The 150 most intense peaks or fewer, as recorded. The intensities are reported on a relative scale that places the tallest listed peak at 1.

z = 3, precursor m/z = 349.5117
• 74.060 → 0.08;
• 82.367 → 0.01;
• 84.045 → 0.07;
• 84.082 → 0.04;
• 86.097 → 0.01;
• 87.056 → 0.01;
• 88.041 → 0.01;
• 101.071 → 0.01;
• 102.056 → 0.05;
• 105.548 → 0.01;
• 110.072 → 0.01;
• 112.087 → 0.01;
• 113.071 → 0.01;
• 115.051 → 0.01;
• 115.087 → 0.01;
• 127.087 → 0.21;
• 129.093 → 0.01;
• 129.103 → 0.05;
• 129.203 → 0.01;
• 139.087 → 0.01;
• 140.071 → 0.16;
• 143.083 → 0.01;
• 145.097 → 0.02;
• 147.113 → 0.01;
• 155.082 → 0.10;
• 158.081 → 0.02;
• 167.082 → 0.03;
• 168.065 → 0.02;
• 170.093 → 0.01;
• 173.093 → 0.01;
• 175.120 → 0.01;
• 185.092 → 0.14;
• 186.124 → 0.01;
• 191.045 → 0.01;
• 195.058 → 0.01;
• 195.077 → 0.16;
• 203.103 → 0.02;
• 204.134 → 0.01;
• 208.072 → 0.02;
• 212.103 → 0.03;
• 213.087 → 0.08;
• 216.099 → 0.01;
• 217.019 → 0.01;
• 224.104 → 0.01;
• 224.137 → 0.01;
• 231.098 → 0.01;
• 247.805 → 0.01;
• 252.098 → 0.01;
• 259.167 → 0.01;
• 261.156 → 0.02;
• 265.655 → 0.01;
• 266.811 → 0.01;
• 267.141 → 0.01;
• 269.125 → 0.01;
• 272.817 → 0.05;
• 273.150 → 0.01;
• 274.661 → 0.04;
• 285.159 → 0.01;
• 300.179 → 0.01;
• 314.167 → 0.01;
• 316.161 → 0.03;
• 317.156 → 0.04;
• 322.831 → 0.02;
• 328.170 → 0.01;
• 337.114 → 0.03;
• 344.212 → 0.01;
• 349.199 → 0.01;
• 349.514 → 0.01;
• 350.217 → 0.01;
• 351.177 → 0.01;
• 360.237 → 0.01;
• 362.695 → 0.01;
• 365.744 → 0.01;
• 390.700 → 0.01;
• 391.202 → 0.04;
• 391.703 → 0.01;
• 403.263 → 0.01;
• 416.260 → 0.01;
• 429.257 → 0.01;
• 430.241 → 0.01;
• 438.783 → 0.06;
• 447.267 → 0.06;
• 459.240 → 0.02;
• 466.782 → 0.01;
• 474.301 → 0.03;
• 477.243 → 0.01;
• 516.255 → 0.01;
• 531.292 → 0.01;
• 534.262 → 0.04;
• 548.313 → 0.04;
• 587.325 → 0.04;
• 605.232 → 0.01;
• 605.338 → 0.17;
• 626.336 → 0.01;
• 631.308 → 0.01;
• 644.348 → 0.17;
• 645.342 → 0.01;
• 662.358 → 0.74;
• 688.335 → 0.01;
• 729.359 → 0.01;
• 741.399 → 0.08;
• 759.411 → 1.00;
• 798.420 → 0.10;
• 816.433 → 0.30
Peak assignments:
147.11: y1
74.06: y1(2+)
204.13: y2
360.24: y3
447.27: y4
224.14: y4(2+)
548.31: y5
274.66: y5(2+)
605.34: y6
662.36: y7
759.41: y8
816.43: y9
272.82: y9(3+)
459.24: y10(2+)
231.10: b2
129.10: y1-H2O
186.12: y2-H2O
429.26: y4-H2O
430.24: y4-NH3
531.29: y5-NH3
265.66: y5-H2O(2+)
587.33: y6-H2O
644.35: y7-H2O
741.40: y8-H2O
798.42: y9-H2O
213.09: b2-H2O
102.06: a1
203.10: a2
349.51: precursor(3+)
87.06: int. GG-CO
115.05: int. GG
127.09: int. GP-CO
155.08: int. GP
212.10: int. GPG
216.10: int. GGT
269.13: int. GPGG
84.05: Imm-E-H2O
84.08: Imm-K-NH3
112.09: Imm-R-NH3
273.15: y9(3+) M+1
Candidates, best first:
1. ETGPGGTSRGK (prob. 0.99)
Modified residues: none
Precursor error: -1.9 ppm
Explained intensity: 76%
From protein: FMR1-interacting protein NUFIP2 (NUFIP2, Q7Z417)
Measured neutral mass: 1045.513 Da
Residues whose order the peaks leave open: none

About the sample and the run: Sample origin: Homo sapiens. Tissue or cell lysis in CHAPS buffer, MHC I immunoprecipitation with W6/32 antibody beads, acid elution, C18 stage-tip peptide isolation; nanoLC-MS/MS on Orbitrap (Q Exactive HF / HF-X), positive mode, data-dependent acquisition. Sample details: extract: MHC class I immunoprecipitated peptides. The experiment did not involve protease digestion of the sample.